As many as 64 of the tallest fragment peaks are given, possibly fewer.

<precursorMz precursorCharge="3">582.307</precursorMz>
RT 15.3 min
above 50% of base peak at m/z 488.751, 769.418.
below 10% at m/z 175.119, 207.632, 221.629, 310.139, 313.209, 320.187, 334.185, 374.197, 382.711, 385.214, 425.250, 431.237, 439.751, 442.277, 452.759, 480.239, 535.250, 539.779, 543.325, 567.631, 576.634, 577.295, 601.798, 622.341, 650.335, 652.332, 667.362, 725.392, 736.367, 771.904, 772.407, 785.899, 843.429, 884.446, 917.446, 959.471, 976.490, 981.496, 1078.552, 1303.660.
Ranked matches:
#1 RREPGAPPDPETPAVR 99%
Mods: none
Matched intensity: 92%
Protein's organism: Homo sapiens
Ions assigned: b9++ = 488.751; y7 = 769.418; y10++ = 539.779; b6-NH3 = 650.335; y5 = 543.325; y1 = 175.119; internal PPD = 310.139; y9 = 981.496; b3++ = 221.629; b7++ = 382.711; b6 = 667.362; b2 = 313.209; b14++ = 736.367; b15++ = 785.899; y4 = 442.277; b6++ = 334.185; b11++ = 601.798; b9-NH3++ = 480.239; y7++ = 385.214; y10 = 1078.552; internal PGAPPD = 535.250; b7-NH3++ = 374.197; b9 = 976.490; y8 = 884.446; parent-NH3+++ = 576.634; b8++ = 431.237; y4-NH3 = 425.250; b9-NH3 = 959.471

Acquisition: Taxon: Homo sapiens. Recorded for this sample: strain: A549; material: cells; treatment: TNF-alpha; extract: FLAG-TNF receptor complex pull-down, in-gel digestion; method: SILAC labelling; fraction: 2. Protease for the digest: trypsin. The spectra were recorded with HCD fragmentation.